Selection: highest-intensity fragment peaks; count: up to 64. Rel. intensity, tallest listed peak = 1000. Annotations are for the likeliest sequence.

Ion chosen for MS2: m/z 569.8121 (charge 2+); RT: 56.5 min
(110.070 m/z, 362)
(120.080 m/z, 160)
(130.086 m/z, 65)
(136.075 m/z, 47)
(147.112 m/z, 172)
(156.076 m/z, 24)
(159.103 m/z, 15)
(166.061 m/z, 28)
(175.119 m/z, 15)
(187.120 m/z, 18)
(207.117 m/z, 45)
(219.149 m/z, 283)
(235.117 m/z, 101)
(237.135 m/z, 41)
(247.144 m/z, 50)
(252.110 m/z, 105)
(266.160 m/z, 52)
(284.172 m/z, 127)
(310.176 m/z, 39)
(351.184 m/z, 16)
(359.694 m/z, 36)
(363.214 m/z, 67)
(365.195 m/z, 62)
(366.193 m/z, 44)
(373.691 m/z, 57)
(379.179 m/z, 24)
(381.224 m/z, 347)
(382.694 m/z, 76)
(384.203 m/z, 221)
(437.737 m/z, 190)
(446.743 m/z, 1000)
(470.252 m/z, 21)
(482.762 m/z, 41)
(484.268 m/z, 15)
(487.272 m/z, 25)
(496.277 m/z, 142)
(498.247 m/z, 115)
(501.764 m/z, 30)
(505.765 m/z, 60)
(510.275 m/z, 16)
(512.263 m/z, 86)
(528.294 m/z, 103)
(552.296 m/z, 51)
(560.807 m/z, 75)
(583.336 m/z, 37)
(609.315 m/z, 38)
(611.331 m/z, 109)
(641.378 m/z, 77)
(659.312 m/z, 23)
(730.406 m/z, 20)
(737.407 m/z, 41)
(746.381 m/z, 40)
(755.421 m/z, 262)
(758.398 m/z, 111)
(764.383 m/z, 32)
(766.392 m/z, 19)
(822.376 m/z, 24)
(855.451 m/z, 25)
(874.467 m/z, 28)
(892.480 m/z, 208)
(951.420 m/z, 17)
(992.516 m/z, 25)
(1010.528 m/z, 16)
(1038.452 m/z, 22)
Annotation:
m/z 147.11: y1 +K
m/z 284.17: y2 +H
m/z 381.22: y3 +P
m/z 528.29: y4 +F
m/z 641.38: y5 +I
m/z 755.42: y6 +N
m/z 892.48: y7 +H
m/z 446.74: y7(2+)
m/z 496.28: y8(2+) +V
m/z 247.14: b2 +FV
m/z 384.20: b3 +H
m/z 498.25: b4 +N
m/z 611.33: b5 +I
m/z 758.40: b6 +F
m/z 855.45: b7 +P
m/z 992.52: b8 +H
m/z 130.09: y1-NH3
m/z 266.16: y2-H2O
m/z 363.21: y3-H2O
m/z 366.19: b3-H2O
m/z 219.15: a2
m/z 470.25: a4
m/z 583.34: a5
m/z 730.41: a6
m/z 560.81: parent-H2O(2+)
m/z 237.14: int. VH
m/z 252.11: int. HN
m/z 365.20: int. HNI
m/z 512.26: int. HNIF
m/z 110.07: Imm-H
m/z 120.08: Imm-F
Possible peptides:
  FVHNIFPHK (firm, 99%)
Monoisotopic mass: 1137.6083 Da; Error: +1.1 ppm; Explained intensity: 78%; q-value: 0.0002; Residues whose order the peaks leave open: none

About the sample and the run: The sample was taken from Heligmosomoides polygyrus bakeri. Sample details: material: excretory-secretory products; time: L4 stage (6 days post infection). Proteins were proteolysed with trypsin. MS instrument: LTQ Orbitrap Elite.